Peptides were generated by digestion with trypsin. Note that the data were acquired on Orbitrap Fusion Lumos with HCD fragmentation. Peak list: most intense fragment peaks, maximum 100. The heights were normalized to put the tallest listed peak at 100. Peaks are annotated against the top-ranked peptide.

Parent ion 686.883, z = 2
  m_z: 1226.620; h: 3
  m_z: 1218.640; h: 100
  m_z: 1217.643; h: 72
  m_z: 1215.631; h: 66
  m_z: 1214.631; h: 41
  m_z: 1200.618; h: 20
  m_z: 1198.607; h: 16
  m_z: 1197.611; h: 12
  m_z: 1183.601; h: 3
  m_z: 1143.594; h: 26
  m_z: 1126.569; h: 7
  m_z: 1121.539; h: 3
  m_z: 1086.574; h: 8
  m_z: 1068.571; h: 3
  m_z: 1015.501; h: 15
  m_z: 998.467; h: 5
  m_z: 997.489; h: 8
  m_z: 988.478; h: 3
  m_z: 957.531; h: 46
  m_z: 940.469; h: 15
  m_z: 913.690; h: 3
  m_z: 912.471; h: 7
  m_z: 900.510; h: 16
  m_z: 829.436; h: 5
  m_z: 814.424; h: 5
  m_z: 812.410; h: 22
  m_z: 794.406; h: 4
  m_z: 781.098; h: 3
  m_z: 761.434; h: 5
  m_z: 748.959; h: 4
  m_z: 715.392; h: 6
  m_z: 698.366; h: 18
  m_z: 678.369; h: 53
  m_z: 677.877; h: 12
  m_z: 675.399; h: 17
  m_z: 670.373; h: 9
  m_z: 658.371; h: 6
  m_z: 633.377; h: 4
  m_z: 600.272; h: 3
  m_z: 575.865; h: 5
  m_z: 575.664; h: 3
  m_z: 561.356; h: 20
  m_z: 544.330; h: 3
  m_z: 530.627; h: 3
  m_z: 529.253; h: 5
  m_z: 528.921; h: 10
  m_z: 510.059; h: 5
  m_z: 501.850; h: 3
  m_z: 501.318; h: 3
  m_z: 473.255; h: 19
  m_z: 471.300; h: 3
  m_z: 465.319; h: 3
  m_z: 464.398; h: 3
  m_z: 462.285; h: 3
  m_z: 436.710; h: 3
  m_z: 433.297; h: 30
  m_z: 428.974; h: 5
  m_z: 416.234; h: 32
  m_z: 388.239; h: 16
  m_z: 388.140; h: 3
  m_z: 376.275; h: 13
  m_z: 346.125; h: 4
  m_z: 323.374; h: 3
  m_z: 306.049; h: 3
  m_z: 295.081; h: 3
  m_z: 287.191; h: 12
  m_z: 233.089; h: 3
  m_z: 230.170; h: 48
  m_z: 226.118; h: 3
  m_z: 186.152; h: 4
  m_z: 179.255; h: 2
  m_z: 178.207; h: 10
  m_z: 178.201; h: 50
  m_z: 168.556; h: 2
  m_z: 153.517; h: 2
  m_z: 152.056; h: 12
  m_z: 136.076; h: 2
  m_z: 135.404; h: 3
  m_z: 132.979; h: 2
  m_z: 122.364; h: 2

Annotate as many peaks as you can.
230.170 -> intact tag; 287.191 -> b1+; 376.275 -> y1+; 388.239 -> a2+; 416.234 -> b2+; 433.297 -> y2+; 473.255 -> b3+; 544.330 -> y3-NH3+; 561.356 -> y3+; 658.371 -> y4-NH3+; 670.373 -> a5+; 675.399 -> y4+; 677.877 -> precursor-H2O++; 678.369 -> precursor-NH3++; 698.366 -> b5+; 794.406 -> b6-H2O+; 812.410 -> b6+; 900.510 -> y6+; 912.471 -> a7+; 940.469 -> b7+; 957.531 -> y7+; 997.489 -> b8+; 1068.571 -> y8-H2O+; 1086.574 -> y8+

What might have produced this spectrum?
[TMT6plex]-GEGPQNQGK[TMT6plex] (prob. 0.99)

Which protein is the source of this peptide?
Ribosome-binding protein 1 (Rrbp1, Q99PL5), residues 412 to 420.

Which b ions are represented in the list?
b1, b2, b3, b5, b6, b7 and b8.

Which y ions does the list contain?
y1, y2, y3, y4, y6, y7 and y8.